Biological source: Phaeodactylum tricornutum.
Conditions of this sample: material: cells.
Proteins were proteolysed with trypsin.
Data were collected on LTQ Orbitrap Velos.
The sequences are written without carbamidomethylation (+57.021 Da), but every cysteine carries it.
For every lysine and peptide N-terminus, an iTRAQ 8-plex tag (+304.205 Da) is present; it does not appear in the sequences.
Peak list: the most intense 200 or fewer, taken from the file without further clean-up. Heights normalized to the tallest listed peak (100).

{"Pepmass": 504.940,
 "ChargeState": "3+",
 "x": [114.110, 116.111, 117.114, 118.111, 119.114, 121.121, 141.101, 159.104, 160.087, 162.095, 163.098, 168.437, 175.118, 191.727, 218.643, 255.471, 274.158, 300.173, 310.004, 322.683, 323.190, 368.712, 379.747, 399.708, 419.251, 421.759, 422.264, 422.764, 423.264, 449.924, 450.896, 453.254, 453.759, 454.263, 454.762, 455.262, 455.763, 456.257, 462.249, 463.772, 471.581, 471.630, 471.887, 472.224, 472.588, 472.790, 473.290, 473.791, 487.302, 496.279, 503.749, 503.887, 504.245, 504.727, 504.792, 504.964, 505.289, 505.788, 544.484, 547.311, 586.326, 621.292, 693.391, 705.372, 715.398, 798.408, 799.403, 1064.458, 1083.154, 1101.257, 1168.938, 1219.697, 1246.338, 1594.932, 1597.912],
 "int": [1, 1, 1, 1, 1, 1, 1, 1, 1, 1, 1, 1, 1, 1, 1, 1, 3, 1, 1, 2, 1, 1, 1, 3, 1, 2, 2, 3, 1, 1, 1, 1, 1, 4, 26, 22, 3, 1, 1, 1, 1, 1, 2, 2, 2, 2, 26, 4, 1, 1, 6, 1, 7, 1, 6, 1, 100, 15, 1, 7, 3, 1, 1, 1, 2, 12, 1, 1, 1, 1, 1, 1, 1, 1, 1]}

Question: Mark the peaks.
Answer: 175.12 y1; 586.33 y5; 798.41 y7; 399.71 y7++; 419.25 b1; 547.31 b2; 715.40 b4; 114.11 reporter; 116.11 reporter; 117.11 reporter; 118.11 reporter; 119.11 reporter; 121.12 reporter

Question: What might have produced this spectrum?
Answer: NQPAPDSPQVR
Confidence: firm

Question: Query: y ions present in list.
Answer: y1, y5 and y7.

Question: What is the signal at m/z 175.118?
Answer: The peak at m/z 175.118 is y1: the last residue (R), charge 1+.